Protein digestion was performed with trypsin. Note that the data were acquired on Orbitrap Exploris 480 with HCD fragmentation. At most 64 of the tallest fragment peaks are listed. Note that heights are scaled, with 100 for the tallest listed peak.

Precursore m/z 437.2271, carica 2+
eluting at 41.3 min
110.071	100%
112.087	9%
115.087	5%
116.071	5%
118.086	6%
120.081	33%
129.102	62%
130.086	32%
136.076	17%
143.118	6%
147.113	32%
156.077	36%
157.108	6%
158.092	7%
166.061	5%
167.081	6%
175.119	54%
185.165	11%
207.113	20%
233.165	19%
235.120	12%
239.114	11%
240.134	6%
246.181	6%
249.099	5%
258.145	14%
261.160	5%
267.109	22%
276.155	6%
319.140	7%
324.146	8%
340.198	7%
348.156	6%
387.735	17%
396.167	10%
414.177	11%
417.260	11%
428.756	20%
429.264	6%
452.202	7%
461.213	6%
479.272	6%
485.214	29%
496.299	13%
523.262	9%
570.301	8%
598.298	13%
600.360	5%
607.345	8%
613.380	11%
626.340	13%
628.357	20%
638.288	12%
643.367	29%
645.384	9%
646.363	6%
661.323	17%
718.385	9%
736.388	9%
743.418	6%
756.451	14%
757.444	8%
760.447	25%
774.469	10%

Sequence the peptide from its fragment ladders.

Precursor m/z 437.2271 at 2+ works out to 872.440 Da neutral mass.

Beginning at water plus a proton (19.018), read the y ions from the C-terminus:
y1 147.113: +128.095 = K
y2 276.155: +129.042 = E
y? 607.345: +331.190 = an unassigned stretch
y? 736.388: +129.043 = E
From the last y ion to the intact peptide (MH+): 137.06 = H

Take a proton (1.007) as the start and read the b series from the N-terminus:
b2 267.109: +266.102 = a gap, perhaps E + H
b3 414.177: +147.068 = F
b4 485.214: +71.037 = A
b5 598.298: +113.084 = L/I
Subtract the last b ion from the whole peptide (MH+, less water): 257.14 = a gap, perhaps E + K, or R + T

For the matched peptide, HEFALEK, the calculated mass is 872.439 Da. Caveat: nothing in these steps tells L from I.

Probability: 99%
Fragment assignments: 110.071 = immonium H, 120.081 = immonium F, 129.102 = y1-H2O, 130.086 = y1-NH3, 147.113 = y1, 239.114 = a2, 249.099 = b2-H2O, 258.145 = y2-H2O, 267.109 = b2, 276.155 = y2, 348.156 = internal EFA, 396.167 = b3-H2O, 414.177 = b3, 485.214 = b4, 570.301 = a5, 598.298 = b5, 607.345 = y5, 736.388 = y6